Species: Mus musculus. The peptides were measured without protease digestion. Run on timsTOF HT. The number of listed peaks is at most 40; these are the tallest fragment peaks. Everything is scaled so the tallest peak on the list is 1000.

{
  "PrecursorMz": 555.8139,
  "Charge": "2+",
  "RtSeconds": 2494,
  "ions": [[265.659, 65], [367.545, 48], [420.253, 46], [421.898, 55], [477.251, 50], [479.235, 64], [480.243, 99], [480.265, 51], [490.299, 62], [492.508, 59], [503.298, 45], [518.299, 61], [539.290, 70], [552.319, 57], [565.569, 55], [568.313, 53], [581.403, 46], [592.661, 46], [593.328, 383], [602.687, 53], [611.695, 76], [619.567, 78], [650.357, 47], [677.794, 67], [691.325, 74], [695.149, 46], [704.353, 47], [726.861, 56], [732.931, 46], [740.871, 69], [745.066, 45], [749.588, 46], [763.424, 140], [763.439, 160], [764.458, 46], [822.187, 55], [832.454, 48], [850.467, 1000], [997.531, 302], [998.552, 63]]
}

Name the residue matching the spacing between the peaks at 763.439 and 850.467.
gap=87.028; residue=serine (S); residue mass=87.032

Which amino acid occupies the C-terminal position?
Lysine [K].

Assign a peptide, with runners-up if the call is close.
IFSGILADFK
Confidence: very strong, 99%

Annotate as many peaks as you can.
y8 = 850.467; y5 = 593.328; y9 = 997.531; y7 = 763.439; y4 = 480.243; a5 = 490.299; b5 = 518.299; y8-H2O = 832.454

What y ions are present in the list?
y4, y5, y7, y8 and y9.

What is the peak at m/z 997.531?
m/z 997.531 represents y9, namely the last 9 residues (FSGILADFK), charge 1+.